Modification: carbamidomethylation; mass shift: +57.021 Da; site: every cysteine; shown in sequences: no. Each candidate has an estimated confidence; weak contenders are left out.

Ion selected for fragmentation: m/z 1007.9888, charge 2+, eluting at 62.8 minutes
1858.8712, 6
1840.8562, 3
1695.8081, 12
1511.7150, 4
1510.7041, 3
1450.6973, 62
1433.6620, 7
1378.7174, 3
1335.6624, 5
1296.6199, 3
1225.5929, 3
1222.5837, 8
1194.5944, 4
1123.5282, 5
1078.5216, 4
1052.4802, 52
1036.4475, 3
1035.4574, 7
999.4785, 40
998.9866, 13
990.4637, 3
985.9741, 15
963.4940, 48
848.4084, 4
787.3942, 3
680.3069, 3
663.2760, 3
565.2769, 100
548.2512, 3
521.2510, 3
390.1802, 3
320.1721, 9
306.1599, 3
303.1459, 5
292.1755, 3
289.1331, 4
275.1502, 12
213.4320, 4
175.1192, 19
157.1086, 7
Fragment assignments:
- y1, 175.1192
- y2, 306.1599
- y5, 565.2769
- y6, 680.3069
- y9, 963.4940
- y10, 1078.5216
- y11, 1225.5929
- y12, 1296.6199
- y17, 1695.8081
- y17++, 848.4084
- y18, 1858.8712
- b2, 320.1721
- b10, 1052.4802
- b11, 1123.5282
- b12, 1222.5837
- b13, 1335.6624
- b14, 1450.6973
- b18, 1840.8562
- y1-H2O, 157.1086
- y2-NH3, 289.1331
- y3-NH3, 390.1802
- y5-NH3, 548.2512
- y6-NH3, 663.2760
- b2-NH3, 303.1459
- b10-NH3, 1035.4574
- b14-NH3, 1433.6620
- a2, 292.1755
- a12, 1194.5944
- parent-H2O++, 998.9866
- parent-NH3++, 999.4785
Best candidate: RYPGGSTAFDAVIDGTTMR
Assignment confidence: 0.99
Could also be: nothing close
Formula: C86H135N25O29S | Precursor mass error: +2.6 ppm | Matched intensity: 89% | Cleavages seen: 12 of 18 | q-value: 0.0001 | Species: Dreissena polymorpha | Measured neutral mass: 2013.963 Da | Order not shown by the fragments: P3-T7, G15-T17

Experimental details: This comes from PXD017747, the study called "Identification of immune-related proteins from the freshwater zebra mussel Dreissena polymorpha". The biological material was derived from Dreissena polymorpha. The digesting enzyme was trypsin. Instrument for these spectra: Q Exactive HF.